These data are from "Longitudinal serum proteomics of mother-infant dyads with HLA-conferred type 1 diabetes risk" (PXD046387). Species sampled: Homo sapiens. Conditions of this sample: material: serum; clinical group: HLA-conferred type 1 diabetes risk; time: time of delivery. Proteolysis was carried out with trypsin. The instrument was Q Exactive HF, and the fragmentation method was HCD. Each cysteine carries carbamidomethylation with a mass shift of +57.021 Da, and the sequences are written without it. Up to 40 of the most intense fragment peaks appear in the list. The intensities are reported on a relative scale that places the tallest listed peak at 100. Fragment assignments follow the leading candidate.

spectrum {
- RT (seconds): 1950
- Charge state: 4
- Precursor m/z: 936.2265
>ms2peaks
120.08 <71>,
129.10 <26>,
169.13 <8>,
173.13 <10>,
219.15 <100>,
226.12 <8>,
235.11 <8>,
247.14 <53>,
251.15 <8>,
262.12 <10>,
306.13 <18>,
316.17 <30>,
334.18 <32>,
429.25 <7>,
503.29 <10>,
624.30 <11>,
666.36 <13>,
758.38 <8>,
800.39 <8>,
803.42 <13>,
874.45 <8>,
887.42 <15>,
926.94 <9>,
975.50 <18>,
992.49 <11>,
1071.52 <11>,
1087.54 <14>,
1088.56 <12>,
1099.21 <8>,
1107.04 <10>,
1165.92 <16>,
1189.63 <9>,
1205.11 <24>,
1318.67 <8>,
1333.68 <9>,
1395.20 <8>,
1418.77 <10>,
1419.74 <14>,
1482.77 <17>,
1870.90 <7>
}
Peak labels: y4 at 503.29, y5 at 666.36, y6 at 803.42, y7 at 874.45, y8 at 975.50, y10 at 1189.63, y11 at 1318.67, y12 at 1419.74, y15^2+ at 887.42, y16 at 1870.90, y16^3+ at 624.30, y17^2+ at 992.49, y19^2+ at 1071.52, y20^2+ at 1107.04, y22^2+ at 1205.11, y30^3+ at 1099.21, y32^3+ at 1165.92, b2 at 247.14, b3 at 334.18, b12 at 1333.68, y16-18^2+ at 926.94, b3-18 at 316.17, b4-18 at 429.25, a2 at 219.15, int. FS at 235.11, int. IH at 251.15, immonium F at 120.08
Likeliest peptide: VFSLSGSYIHLEPVAGTLPCGHTETITAHYTLNR, probability 99%
Elemental formula: C167H257N45O51S
Protein's organism: Homo sapiens
Residues the ladder does not order: V1-F2, S5-E12, P13-V14, G16-T17, C20-H22, T25-I26, T31-R34